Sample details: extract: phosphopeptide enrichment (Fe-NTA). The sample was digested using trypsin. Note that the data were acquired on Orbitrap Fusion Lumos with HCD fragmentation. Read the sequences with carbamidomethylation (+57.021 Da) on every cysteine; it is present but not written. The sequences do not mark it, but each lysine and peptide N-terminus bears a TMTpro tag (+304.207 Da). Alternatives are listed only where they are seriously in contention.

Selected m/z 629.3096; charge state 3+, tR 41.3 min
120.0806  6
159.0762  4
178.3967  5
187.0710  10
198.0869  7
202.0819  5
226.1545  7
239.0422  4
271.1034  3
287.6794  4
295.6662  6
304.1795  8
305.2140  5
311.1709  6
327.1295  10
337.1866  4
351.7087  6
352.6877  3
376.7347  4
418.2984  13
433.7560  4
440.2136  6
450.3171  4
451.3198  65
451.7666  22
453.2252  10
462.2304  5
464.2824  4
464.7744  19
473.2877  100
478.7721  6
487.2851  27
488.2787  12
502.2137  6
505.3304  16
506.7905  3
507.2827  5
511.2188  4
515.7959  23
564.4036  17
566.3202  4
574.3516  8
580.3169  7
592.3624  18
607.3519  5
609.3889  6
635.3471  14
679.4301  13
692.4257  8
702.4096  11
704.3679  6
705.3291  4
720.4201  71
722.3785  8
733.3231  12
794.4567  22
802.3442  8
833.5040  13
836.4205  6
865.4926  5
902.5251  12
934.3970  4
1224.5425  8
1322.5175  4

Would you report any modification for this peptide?
Yes, it has phosphorylation on S1.

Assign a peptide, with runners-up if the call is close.
S[Phospho]NFSNSADDIK [99%]

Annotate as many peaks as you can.
120.0806  Imm-F
305.2140  whole tag
451.3198  y1
488.2787  b2-H3PO4
564.4036  y2
635.3471  b3-H3PO4
679.4301  y3
705.3291  a3
722.3785  b4-H3PO4
733.3231  b3
794.4567  y4
802.3442  b4-H2O
836.4205  b5-H3PO4
865.4926  y5
934.3970  b5
1224.5425  b9-H3PO4
1322.5175  b9

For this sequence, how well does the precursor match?
Since the calculated m/z is 629.3111, the error works out to -2.4 ppm.